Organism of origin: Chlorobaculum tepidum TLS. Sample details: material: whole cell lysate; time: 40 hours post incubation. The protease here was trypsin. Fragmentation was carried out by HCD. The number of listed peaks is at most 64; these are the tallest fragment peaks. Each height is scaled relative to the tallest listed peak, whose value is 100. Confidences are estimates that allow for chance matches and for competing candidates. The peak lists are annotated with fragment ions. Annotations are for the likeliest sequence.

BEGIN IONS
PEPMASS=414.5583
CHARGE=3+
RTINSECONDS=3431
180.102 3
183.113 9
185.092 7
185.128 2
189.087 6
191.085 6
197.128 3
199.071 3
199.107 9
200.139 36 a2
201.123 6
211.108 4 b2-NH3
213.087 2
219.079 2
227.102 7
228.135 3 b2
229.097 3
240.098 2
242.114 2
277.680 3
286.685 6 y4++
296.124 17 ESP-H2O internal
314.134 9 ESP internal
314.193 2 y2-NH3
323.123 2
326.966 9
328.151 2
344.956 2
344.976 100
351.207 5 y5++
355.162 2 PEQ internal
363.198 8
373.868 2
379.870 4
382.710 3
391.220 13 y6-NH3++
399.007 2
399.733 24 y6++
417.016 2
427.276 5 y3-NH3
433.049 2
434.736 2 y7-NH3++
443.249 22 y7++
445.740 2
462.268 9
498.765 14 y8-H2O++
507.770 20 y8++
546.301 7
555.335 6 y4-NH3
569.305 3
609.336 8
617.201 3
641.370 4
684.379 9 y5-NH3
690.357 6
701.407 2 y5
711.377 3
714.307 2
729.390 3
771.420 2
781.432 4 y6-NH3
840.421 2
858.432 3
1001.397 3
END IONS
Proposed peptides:
1) NIESPEQLRR	firm
Modified residues: none
Monoisotopic mass: 1240.6524 Da
Cleavages seen: 5 of 9
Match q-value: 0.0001
Taxon: Chlorobaculum tepidum
Measured neutral mass: 1240.653 Da
Residues the ladder does not order: N1-I2, Q7-R10